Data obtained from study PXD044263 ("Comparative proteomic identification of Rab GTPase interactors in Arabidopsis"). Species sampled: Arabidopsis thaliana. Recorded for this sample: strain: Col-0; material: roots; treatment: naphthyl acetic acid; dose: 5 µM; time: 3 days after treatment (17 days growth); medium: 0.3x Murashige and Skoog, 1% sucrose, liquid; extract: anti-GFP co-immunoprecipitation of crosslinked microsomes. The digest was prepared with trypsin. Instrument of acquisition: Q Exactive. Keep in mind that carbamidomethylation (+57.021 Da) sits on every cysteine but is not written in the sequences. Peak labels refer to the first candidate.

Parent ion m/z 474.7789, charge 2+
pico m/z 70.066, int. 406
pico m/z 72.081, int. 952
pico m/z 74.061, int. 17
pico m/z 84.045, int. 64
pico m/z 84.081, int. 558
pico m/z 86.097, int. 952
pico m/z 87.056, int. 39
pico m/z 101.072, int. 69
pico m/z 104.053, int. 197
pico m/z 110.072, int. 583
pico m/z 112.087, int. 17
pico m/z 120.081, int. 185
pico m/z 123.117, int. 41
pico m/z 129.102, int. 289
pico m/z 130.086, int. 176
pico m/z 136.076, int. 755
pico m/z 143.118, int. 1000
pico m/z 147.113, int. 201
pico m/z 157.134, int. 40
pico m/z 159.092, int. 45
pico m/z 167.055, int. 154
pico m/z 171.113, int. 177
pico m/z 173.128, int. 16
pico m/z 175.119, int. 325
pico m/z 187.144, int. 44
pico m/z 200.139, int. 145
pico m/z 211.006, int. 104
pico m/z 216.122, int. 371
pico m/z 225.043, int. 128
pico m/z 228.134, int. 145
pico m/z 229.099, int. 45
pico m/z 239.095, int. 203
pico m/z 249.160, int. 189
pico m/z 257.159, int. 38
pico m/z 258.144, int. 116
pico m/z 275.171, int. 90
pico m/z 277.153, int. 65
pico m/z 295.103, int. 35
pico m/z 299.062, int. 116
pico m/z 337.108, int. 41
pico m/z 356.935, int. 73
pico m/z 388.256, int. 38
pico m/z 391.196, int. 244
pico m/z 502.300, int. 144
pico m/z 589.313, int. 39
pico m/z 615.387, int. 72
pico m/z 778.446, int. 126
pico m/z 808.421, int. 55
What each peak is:
72.081,immonium V
84.045,immonium Q-NH3
84.081,immonium K-NH3
86.097,immonium L/I
87.056,immonium N
101.072,immonium Q
129.102,y1-H2O
130.086,y1-NH3
136.076,immonium Y
143.118,a2
147.113,y1
171.113,b2
200.139,internal IN-CO
228.134,internal IN
249.160,internal YI-CO
257.159,y2-H2O
258.144,y2-NH3
275.171,y2
277.153,internal YI
388.256,y3
391.196,internal YIN
502.300,y4
615.387,y5
778.446,y6
Sequences that fit:
#1 AVYINIQK | 99%
Modified residues: none
Chemical formula: C44H73N11O12
Mass error: -0.8 ppm
Explained intensity: 67%
Bonds covered: 6 of 7
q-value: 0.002
Residues the ladder does not order: A1-V2